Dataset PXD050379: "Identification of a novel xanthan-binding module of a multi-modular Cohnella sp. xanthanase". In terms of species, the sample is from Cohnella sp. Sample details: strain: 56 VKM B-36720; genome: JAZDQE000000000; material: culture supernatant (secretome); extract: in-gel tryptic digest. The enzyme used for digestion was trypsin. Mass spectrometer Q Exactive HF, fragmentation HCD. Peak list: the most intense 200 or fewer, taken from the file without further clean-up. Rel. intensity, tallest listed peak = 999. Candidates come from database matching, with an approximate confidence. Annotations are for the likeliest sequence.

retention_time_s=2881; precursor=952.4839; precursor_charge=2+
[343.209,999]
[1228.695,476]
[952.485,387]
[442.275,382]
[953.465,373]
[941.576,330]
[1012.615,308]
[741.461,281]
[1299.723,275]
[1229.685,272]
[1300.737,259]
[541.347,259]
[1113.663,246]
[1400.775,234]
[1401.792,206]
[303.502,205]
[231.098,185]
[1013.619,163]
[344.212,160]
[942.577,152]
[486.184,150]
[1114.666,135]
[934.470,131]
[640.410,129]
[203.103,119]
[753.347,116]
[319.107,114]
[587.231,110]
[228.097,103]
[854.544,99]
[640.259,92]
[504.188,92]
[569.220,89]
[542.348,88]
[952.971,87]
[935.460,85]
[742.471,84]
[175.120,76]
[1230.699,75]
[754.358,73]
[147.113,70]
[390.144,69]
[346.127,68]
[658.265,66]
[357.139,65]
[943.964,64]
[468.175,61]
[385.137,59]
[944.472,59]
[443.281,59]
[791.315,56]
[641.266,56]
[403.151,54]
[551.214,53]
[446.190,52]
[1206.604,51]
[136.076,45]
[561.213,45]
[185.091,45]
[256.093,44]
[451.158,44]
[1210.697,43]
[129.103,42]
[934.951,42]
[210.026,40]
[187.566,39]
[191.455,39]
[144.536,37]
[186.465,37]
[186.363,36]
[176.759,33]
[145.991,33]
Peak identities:
y12	1228.695
parent^2	952.485
y10	1012.615
y13	1299.723
y13+i	1300.737
y11	1113.663
y14	1400.775
y10+i	1013.619
b5-18	486.184
y11+i	1114.666
b6-18	587.231
y1	147.113
b7-18	658.265
parent-17^2	943.964
b4-18	385.137
parent-17^2+i	944.472
b8	791.315
b4	403.151
y12-18	1210.697
y1-18	129.103
Hits:
1. (fo)-TSDATTADTGEISVIVPAK: 25%